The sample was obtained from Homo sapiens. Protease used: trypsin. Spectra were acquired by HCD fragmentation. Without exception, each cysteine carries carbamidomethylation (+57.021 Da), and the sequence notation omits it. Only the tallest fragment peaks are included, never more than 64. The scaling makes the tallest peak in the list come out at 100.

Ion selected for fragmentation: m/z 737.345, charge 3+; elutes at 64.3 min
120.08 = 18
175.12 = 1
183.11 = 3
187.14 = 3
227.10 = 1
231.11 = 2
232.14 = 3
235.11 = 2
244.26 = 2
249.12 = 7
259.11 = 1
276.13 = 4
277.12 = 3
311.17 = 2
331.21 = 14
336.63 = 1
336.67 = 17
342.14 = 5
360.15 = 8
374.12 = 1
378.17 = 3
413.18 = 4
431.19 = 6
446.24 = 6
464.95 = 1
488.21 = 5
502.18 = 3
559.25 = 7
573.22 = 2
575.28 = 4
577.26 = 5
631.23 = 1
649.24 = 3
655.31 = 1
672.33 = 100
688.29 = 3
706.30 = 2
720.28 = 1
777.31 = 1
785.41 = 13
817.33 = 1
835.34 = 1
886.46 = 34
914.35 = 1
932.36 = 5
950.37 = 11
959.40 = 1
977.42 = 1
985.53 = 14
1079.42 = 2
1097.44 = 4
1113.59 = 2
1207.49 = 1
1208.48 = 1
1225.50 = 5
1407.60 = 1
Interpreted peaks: immonium F (120.08), y1 (175.12), internal PE (227.10), y2 (232.14), a2 (249.12), b2-H2O (259.11), internal FQ (276.13), b2 (277.12), y3 (331.21), y6++ (336.67), b3-H2O (360.15), b3 (378.17), b4-H2O (431.19), y4 (446.24), b5-H2O (488.21), b6-H2O (559.25), y5 (575.28), b6 (577.26), y6-NH3 (655.31), y6 (672.33), b7-H2O (688.29), b7 (706.30), y7 (785.41), b8-H2O (817.33), b8 (835.34), y8 (886.46), b9-H2O (932.36), b9 (950.37), y9 (985.53), b10 (1097.44), y10 (1113.59), b11-H2O (1207.49), b11-NH3 (1208.48), b11 (1225.50), b13-H2O (1407.60)
Rank 1: EFTAGAEEDFQVTLPEDVGR (confidence 99%)
Explained intensity: 88%; From protein: Polyunsaturated fatty acid lipoxygenase ALOX15B (ALOX15B, O15296); Location: 44-63; Taxon: Homo sapiens; Measured neutral mass: 2209.013 Da